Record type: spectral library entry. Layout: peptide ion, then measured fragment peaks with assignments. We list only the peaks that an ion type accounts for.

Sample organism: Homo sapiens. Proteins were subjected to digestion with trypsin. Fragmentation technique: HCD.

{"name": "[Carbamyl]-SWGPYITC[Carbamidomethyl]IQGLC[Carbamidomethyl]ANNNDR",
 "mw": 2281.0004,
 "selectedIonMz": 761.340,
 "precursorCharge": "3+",
 "peak_mz": [863.339,1033.445,703.309,1161.501,632.273,374.142,299.113,261.123,1535.666,976.421,518.230,318.145,432.173,233.128,1144.476,1274.588,274.119,262.085,954.934,1434.619,317.123,246.125,846.314,331.140,634.263,635.279,503.228],
 "h": [1.000,0.826,0.502,0.395,0.358,0.230,0.222,0.183,0.177,0.165,0.144,0.138,0.132,0.127,0.126,0.126,0.122,0.117,0.112,0.100,0.097,0.096,0.092,0.086,0.083,0.081,0.076],
 "annotation": ["y(7)","y(9)","y(6)","y(10)","y(5)","b(3)","b(2)-H2O","PY internal","y(13)","y(8)","y(4)","GPY internal","y(7)^2+","PY-CO internal","y(10)-NH3","y(11)","C[Carbamidomethyl]I internal","TC[Carbamidomethyl] internal","y(16)^2+","y(12)","b(2)","C[Carbamidomethyl]I-CO internal","y(7)-NH3","GLC[Carbamidomethyl] internal","b(5)","PYITC[Carbamidomethyl] internal","TC[Carbamidomethyl]IQ internal"]}
ID confidence: 0.99